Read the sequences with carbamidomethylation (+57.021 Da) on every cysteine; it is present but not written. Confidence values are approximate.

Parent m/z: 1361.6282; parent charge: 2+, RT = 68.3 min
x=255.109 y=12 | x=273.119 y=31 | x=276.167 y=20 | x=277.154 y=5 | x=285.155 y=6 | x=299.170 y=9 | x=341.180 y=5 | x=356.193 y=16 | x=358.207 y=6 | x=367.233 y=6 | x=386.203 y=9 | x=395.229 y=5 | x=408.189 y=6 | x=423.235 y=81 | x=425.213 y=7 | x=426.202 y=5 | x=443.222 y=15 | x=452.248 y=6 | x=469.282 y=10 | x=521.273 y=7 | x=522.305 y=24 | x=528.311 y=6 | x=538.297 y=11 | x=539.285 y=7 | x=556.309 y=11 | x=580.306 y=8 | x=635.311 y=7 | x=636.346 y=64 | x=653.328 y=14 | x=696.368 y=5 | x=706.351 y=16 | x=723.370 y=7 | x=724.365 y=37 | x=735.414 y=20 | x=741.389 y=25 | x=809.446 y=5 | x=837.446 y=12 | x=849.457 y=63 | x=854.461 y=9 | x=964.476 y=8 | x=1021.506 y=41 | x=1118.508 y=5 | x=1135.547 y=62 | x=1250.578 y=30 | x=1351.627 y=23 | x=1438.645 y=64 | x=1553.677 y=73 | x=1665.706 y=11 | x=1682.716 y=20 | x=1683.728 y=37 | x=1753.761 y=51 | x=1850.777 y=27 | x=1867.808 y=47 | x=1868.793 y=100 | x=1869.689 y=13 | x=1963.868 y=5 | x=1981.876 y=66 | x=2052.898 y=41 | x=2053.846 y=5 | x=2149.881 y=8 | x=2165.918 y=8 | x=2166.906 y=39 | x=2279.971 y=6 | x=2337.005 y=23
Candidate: GSQIGLNAIDAEDSTDNGDNVNVFTR - secure, 99%
Modifications: none; Chemical formula: C111H176N34O46; Precursor error: -2.2 ppm; Explained intensity: 82%; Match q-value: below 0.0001; Protein match: Amidohydrolase-related domain-containing protein (SMACR_09539, A0A8S9A0V4)
Ions assigned: b3-H2O = 255.11, b3 = 273.12, y2 = 276.17, int GLN = 285.16, int QIG = 299.17, int GLNA = 356.19, a4 = 358.21, b4 = 386.20, y3 = 423.24, b5-H2O = 425.21, b5-NH3 = 426.20, b5 = 443.22, y4 = 522.31, a6 = 528.31, b6-H2O = 538.30, b6-NH3 = 539.29, b6 = 556.31, y5 = 636.35, b7-NH3 = 653.33, b8-H2O = 723.37, b8-NH3 = 724.37, y6 = 735.41, b8 = 741.39, b9-NH3 = 837.45, y7 = 849.46, y8 = 964.48, y9 = 1021.51, y10 = 1135.55, y11 = 1250.58, y12 = 1351.63, y13 = 1438.65, y14 = 1553.68, y15-NH3 = 1665.71, y15 = 1682.72, b17-H2O = 1683.73, y16 = 1753.76, y17-H2O = 1850.78, y17 = 1868.79, y18-H2O = 1963.87, y18 = 1981.88, y19 = 2052.90

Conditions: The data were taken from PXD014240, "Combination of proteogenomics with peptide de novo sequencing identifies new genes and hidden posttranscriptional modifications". The sample was prepared from Sordaria macrospora. Conditions of this sample: strain: R19027 (wild type); genotype: wild type; genome: PRJNA391581; material: mycelium; time: 7 days; medium: BMM liquid medium; method: trypsin digestion, pH 8. The digestion used trypsin.